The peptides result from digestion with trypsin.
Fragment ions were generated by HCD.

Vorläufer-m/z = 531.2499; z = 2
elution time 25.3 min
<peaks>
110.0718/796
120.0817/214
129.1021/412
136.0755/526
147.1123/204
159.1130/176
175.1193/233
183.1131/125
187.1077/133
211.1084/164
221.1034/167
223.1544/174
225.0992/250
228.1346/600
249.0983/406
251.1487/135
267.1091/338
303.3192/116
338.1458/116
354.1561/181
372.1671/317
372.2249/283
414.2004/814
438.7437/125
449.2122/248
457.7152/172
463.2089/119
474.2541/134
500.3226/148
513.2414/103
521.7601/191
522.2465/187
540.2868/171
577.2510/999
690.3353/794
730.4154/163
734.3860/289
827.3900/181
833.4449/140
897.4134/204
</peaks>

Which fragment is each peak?
mz,ion
175.1193,y1 +R
463.2089,y3 +QC[Carbamidomethyl]
577.2510,y4 +N
690.3353,y5 +I
827.3900,y6 +H
414.2004,y6^2+
457.7152,y7^2+ +S
372.1671,b3 +FSH
354.1561,b3-H2O
522.2465,precursor-H2O^2+
223.1544,internal HI-CO
225.0992,internal SH
228.1346,internal IN
251.1487,internal HI
110.0718,imm H
120.0817,imm F

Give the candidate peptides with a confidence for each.
FSHINQC[Carbamidomethyl]R
Reliability: very strong, 99%

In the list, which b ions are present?
b3.

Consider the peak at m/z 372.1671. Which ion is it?
For m/z 372.1671, the assignment is b3: the first 3 residues (FSH), charge 1+.

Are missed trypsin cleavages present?
None were missed.

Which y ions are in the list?
y1, y3, y4, y5, y6 and y7.